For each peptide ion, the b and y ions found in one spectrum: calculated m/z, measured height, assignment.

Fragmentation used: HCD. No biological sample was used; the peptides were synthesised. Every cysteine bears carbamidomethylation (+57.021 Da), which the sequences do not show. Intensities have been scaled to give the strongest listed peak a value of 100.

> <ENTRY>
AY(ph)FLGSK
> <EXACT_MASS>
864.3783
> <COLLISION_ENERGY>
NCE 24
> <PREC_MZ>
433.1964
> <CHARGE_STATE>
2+
ProductMz	relative abundance	ion
147.113	13	y1
234.145	13	y2
291.166	72	y3
315.074	87	b2
404.250	31	y4
462.142	61	b3
551.319	100	y5
575.227	9	b4
632.248	4	b5
719.280	2	b6
794.348	60	y6
END

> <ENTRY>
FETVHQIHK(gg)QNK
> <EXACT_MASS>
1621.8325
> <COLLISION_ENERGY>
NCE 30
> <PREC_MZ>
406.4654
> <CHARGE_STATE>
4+
ProductMz	relative abundance	ion
147.113	15	y1
261.156	18	y2
277.118	23	b2
378.166	7	b3
382.876	44	y8^3+
384.709	11	y5^2+
389.214	10	y3
415.899	15	y9^3+
441.251	6	y6^2+
449.581	25	y10^3+
492.595	12	y11^3+
505.281	16	y7^2+
573.810	100	y8^2+
623.344	27	y9^2+
631.352	27	y4
673.868	9	y10^2+
768.411	22	y5
881.495	14	y6
1009.554	9	y7
END

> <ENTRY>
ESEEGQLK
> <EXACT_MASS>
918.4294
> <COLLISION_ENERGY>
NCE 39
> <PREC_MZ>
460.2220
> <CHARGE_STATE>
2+
ProductMz	relative abundance	ion
147.113	100	y1
217.082	11	b2
260.197	84	y2
346.124	11	b3
445.277	97	y4
574.320	51	y5
703.362	14	y6
END

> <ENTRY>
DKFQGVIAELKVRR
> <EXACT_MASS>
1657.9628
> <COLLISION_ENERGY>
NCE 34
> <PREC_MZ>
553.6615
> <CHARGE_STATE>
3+
ProductMz	relative abundance	ion
175.119	36	y1
244.129	29	b2
279.695	2	y4^2+
331.220	2	y2
336.237	13	y5^2+
391.198	17	b3
400.759	1	y6^2+
430.288	2	y3
436.277	4	y7^2+
492.819	10	y8^2+
542.353	5	y9^2+
558.383	2	y4
570.864	61	y10^2+
634.893	56	y11^2+
671.468	2	y5
708.428	100	y12^2+
871.547	2	y7
984.631	1	y8
END

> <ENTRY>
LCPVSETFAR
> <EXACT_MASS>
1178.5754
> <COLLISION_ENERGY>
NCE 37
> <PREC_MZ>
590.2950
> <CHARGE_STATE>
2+
ProductMz	relative abundance	ion
175.119	9	y1
246.156	2	y2
274.122	15	b2
393.224	2	y3
453.738	5	y8^2+
494.272	10	y4
623.315	5	y5
710.347	44	y6
809.415	15	y7
906.468	100	y8
END

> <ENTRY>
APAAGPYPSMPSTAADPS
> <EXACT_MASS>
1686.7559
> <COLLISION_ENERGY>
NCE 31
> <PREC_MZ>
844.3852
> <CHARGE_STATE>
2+
ProductMz	relative abundance	ion
106.050	1	y1
169.097	2	b2
203.103	100	y2
240.134	3	b3
311.171	2	b4
318.130	11	y3
368.193	3	b5
628.309	14	b7
725.362	1	b8
745.336	2	y8
812.394	5	b9
943.434	30	b10
1060.462	2	y11
1127.519	2	b12
1228.567	2	b13
1299.604	2	b14
1370.641	2	b15
1485.668	10	b16
END

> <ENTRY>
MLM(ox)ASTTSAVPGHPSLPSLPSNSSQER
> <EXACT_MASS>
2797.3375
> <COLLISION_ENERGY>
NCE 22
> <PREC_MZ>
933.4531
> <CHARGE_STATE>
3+
ProductMz	relative abundance	ion
245.132	3	b2
392.167	9	b3
452.710	2	y8^2+
463.204	8	b4
550.236	6	b5
601.294	5	y11^2+
650.805	1	b13^2+
651.284	4	b6
749.878	6	y14^2+
752.332	2	b7
799.389	4	b16^2+
839.364	3	b8
846.919	1	y16^2+
891.432	1	b18^2+
895.445	100	y17^2+
904.412	13	y8
910.401	3	b9
944.979	23	y18^2+
947.974	1	b19^2+
980.498	18	y19^2+
1009.469	14	b10
1024.014	30	y20^2+
1074.538	30	y21^2+
1125.062	30	y22^2+
1168.578	30	y23^2+
1201.581	9	y11
1204.096	34	y24^2+
1277.614	13	y25^2+
1498.750	5	y14
END

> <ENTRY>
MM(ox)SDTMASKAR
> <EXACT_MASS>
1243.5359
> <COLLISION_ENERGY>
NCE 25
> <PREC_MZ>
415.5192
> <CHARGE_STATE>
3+
ProductMz	relative abundance	ion
175.119	8	y1
231.145	7	y4^2+
246.156	9	y2
266.664	7	y5^2+
279.083	16	b2
332.184	5	y6^2+
374.251	7	y3
382.708	21	y7^2+
440.221	11	y8^2+
461.283	32	y4
481.142	4	b4
483.737	100	y9^2+
532.320	41	y5
557.255	91	y10^2+
582.190	11	b5
663.361	12	y6
713.230	3	b6
764.408	8	y7
879.435	5	y8
966.467	1	y9
END

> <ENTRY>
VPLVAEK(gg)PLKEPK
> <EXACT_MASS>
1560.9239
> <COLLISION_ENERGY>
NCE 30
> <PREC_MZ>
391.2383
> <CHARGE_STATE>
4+
ProductMz	relative abundance	ion
147.113	16	y1
187.108	4	y3^2+
197.128	25	b2
244.166	100	y2
310.213	44	b3
356.224	27	y6^2+
373.208	8	y3
409.281	15	b4
477.293	31	y7^2+
480.318	4	b5
488.292	12	y12^3+
501.303	15	y4
531.321	4	b9^2+
541.814	18	y8^2+
577.332	57	y9^2+
609.361	2	b6
614.387	5	y5
626.867	47	y10^2+
683.409	21	y11^2+
711.440	84	y6
953.578	7	y7
1082.620	4	y8
1153.658	4	y9
END

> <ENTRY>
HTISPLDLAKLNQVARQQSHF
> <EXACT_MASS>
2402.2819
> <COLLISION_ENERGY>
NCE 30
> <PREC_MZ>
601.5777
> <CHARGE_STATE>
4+
ProductMz	relative abundance	ion
166.086	72	y1
239.114	61	b2
268.645	6	b5^2+
303.145	22	y2
352.198	11	b3
382.701	11	b7^2+
390.177	11	y3
439.230	39	b4
485.932	17	y12^3+
509.611	17	y13^3+
547.306	39	y14^3+
585.648	6	y15^3+
607.805	39	y10^2+
649.367	6	b6
655.694	67	y17^3+
664.347	72	y11^2+
684.704	56	y18^3+
701.055	22	b19^3+
722.399	22	y19^3+
728.394	67	y12^2+
746.742	6	b20^3+
756.082	17	y20^3+
763.913	61	y13^2+
764.394	100	b7
820.455	22	y14^2+
873.433	6	y7
877.478	11	b8
877.968	33	y15^2+
948.515	22	b9
983.037	22	y17^2+
1026.553	22	y18^2+
END

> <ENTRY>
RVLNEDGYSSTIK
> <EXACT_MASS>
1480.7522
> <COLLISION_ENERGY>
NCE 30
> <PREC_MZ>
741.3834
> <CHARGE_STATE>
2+
ProductMz	relative abundance	ion
147.113	100	y1
260.197	62	y2
361.245	16	y3
369.261	5	b3
448.277	17	y4
474.233	21	b8^2+
483.304	4	b4
517.749	42	b9^2+
535.309	18	y5
612.346	7	b5
727.373	59	b6
755.393	38	y7
784.395	36	b7
870.420	6	y8
947.458	48	b8
1034.490	37	b9
1121.522	32	b10
1222.570	88	b11
1335.654	56	b12
END